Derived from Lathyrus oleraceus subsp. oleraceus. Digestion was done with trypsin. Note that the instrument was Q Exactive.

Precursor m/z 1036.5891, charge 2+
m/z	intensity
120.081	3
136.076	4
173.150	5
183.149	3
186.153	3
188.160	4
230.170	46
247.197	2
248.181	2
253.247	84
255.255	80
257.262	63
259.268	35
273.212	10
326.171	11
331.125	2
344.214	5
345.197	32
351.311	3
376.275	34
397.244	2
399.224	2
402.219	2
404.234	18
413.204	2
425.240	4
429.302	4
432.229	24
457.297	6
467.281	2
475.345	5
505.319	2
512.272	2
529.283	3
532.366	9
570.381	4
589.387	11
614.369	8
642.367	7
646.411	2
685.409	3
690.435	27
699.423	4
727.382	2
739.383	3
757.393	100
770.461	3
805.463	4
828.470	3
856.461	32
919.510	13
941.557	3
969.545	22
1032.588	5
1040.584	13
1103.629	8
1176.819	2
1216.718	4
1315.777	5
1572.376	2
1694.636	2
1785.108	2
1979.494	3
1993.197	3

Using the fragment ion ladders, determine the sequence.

Precursor m/z 1036.5891, charge 2+, neutral mass 2071.164 Da.

In the y series, reading runs from the C-terminus and begins at water plus a proton (19.018):
y1 376.275: +357.257 = K(+229.16)
y2 475.345: +99.070 = V
y3 532.366: +57.021 = G
y4 589.387: +57.021 = G
y5 690.435: +101.048 = T
y6 805.463: +115.028 = D
y7 919.510: +114.047 = N
y8 1032.588: +113.078 = L/I
y9 1103.629: +71.041 = A
y10 1216.718: +113.089 = L/I
y11 1315.777: +99.059 = V
Going from the last y ion to the whole peptide (MH+): 756.39 = a gap, not read here

b series, read from the N-terminus, beginning at a proton (1.007):
b1 345.197: +344.190 = D with the terminal +229.16
b2 432.229: +87.032 = S
b3 529.283: +97.054 = P
b4 642.367: +113.084 = L/I
b5 757.393: +115.026 = D
b6 856.461: +99.068 = V
b7 969.545: +113.084 = L/I
b8 1040.584: +71.039 = A

This spectrum was matched to [TMT6plex]-DSPLDVIAINDTGGVK[TMT6plex], which has a computed mass of 2071.157 Da. Caveat: nothing in these steps tells L from I.

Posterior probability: 99%
Marked peaks: 376.275 y1; 475.345 y2; 532.366 y3; 589.387 y4; 690.435 y5; 805.463 y6; 919.510 y7; 1032.588 y8; 1103.629 y9; 1216.718 y10; 1315.777 y11; 345.197 b1; 432.229 b2; 529.283 b3; 642.367 b4; 757.393 b5; 856.461 b6; 969.545 b7; 1040.584 b8; 739.383 b5-H2O; 404.234 a2; 614.369 a4; 828.470 a6; 941.557 a7; 326.171 internal-PLD; 331.125 internal-NDT; 399.224 internal-DVIA; 413.204 internal-SPLD; 425.240 internal-PLDV; 230.170 tag ion